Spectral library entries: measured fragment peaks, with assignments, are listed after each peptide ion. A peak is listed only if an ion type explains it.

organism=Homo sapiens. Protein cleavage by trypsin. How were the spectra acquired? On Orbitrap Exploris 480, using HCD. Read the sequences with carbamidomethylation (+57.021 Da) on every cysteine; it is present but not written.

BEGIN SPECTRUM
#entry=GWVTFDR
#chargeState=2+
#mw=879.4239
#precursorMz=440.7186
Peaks
> 120.0811 8 F immonium
> 175.1191 17 y1
> 216.1127 47 a2
> 244.1077 67 b2
> 273.1218 4 y2-NH3
> 437.2170 8 y3
> 538.2599 67 y4
> 619.3123 7 y5-H2O
> 637.3283 100 y5
END SPECTRUM
How sure: firm